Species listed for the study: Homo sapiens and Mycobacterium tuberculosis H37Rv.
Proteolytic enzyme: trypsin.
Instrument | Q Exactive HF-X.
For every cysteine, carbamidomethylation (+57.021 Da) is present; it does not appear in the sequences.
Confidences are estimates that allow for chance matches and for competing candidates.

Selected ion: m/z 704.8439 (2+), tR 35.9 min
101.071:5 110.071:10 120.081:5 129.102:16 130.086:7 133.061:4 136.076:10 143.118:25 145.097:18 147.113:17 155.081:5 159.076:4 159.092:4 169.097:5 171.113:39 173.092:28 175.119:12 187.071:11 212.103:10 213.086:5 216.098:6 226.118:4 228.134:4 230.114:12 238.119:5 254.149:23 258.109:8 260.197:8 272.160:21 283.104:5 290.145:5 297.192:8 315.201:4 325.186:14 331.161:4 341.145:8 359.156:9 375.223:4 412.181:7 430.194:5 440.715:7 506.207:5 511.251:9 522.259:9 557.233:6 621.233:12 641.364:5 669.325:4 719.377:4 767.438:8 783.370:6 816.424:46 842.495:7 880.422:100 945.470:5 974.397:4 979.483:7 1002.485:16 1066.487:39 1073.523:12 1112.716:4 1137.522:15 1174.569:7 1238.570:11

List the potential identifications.
  VATAGEPNFM(ox)DLK | very strong, 99%

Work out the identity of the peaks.
120.081  F immonium
129.102  y1-H2O
130.086  y1-NH3
143.118  a2
145.097  internal AT-CO
147.113  y1
155.081  internal AT-H2O
159.076  internal GE-CO
171.113  b2
173.092  internal AT
187.071  internal GE
212.103  internal PN
230.114  internal TAG
254.149  b3-H2O
258.109  internal AGE
260.197  y2
272.160  b3
325.186  b4-H2O
341.145  internal EPN
359.156  internal TAGE
375.223  y3
440.715  y7(2+)
506.207  internal PNFM(ox)
511.251  b6-H2O
522.259  y4
621.233  internal PNFM(ox)D
669.325  y5
719.377  y6-CH4SO
783.370  y6
816.424  y7-CH4SO
880.422  y7
945.470  y8-CH4SO
1002.485  y9-CH4SO
1066.487  y9
1073.523  y10-CH4SO
1137.522  y10
1174.569  y11-CH4SO
1238.570  y11